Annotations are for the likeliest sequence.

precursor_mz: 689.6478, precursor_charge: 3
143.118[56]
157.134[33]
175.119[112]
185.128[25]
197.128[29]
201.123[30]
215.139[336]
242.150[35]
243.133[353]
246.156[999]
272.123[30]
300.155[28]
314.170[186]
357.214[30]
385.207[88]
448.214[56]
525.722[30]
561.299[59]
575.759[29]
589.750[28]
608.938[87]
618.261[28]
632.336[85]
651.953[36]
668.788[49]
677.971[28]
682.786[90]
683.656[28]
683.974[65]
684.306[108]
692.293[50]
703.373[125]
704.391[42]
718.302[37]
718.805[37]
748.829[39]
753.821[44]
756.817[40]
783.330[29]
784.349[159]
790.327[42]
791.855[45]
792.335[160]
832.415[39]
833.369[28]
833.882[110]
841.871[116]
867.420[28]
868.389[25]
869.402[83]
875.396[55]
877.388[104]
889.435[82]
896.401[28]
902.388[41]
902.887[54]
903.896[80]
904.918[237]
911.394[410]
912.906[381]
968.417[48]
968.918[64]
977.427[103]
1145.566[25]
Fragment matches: 157.134 -> int. AL-CO, 175.119 -> y1, 185.128 -> int. AL, 201.123 -> int. LS, 215.139 -> a2, 242.150 -> int. AAV, 243.133 -> b2, 246.156 -> y2, 272.123 -> int. EAA, 300.155 -> int. VAE, 314.170 -> b3, 357.214 -> a4, 385.207 -> b4, 448.214 -> y4, 561.299 -> y5, 608.938 -> y18+++, 632.336 -> y6, 651.953 -> y19+++, 683.974 -> precursor-NH3+++, 684.306 -> precursor-NH3+++ isotope, 692.293 -> y13++, 703.373 -> y7, 756.817 -> y14++, 783.330 -> y15-H2O++, 792.335 -> y15++, 832.415 -> y8, 841.871 -> y16++, 877.388 -> y17++, 889.435 -> y9, 903.896 -> y18-H2O++, 912.906 -> y18++, 968.417 -> y19-H2O++, 968.918 -> y19-NH3++, 977.427 -> y19++
Proposed peptide: LEAAVAEAEQQGEAALSDAR and a calcium ion in place of two protons (+37.947 Da), position not fixed by the fragments (high)
From protein: Keratin, type II cuticular Hb5 (KRT85, P78386)
Position in protein: 363-382
Species: Homo sapiens

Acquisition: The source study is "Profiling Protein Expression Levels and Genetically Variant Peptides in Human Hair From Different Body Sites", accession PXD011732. Origin (species): Homo sapiens. Digestion was done with trypsin. MS/MS on Q Exactive, fragmentation by HCD.